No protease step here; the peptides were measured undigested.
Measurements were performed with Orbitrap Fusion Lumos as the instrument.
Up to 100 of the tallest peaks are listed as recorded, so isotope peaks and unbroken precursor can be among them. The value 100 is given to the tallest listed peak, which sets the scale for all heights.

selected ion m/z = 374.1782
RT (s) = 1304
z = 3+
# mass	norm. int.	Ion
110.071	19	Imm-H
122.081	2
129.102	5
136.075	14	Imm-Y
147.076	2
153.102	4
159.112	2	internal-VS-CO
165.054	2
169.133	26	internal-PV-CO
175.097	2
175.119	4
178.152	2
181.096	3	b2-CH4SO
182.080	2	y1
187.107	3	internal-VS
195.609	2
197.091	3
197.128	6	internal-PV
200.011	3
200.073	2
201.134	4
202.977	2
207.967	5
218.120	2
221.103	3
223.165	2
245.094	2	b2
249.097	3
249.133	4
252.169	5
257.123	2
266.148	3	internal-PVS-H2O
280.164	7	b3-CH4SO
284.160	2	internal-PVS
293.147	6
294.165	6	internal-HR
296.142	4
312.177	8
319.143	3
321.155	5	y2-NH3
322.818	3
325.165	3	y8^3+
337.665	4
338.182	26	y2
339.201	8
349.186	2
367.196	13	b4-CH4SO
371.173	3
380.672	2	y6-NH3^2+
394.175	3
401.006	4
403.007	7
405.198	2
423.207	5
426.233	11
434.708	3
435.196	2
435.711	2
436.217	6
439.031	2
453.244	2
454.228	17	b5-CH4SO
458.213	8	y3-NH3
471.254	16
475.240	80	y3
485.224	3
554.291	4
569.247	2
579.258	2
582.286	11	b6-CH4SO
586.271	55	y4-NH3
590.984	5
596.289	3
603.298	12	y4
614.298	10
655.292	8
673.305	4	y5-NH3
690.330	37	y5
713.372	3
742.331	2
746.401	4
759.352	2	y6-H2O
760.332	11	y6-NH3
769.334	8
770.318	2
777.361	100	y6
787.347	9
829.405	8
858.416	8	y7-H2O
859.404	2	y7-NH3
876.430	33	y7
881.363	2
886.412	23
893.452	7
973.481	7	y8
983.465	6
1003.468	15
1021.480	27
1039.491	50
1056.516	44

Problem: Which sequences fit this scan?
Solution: M[+15.9949]PVSSQHRY - confident, 99%